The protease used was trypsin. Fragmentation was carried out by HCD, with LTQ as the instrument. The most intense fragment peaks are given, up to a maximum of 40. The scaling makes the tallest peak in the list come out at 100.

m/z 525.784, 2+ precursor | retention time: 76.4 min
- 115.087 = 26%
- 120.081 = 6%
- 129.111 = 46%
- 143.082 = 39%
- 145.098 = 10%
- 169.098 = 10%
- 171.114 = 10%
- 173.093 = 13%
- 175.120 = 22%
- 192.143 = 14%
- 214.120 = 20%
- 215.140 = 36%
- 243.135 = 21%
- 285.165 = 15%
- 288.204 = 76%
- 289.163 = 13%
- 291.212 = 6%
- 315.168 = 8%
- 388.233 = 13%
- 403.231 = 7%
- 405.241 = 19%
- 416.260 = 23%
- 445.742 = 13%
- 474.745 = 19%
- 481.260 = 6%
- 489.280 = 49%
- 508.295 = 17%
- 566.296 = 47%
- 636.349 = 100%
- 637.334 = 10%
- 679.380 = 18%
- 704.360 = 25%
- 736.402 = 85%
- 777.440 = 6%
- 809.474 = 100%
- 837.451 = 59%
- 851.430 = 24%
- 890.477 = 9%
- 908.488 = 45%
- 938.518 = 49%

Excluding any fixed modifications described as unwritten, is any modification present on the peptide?
No, there is none to report.

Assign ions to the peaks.
175.120: y1 +R
288.204: y2 +I
403.231: y3 +D
566.296: y4 +Y
679.380: y5 +I
736.402: y6 +G
837.451: y7 +T
908.488: y8 +A
143.082: b2 +AA
214.120: b3 +A
315.168: b4 +T
890.477: y8-H2O
445.742: y8-H2O^2
481.260: y9-H2O^2
115.087: a2
145.098: AT-CO internal
171.114: GI internal
173.093: AT internal

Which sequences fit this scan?
AAATGIYDIR
Conf.: firm, 99%

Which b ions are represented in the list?
b2, b3 and b4.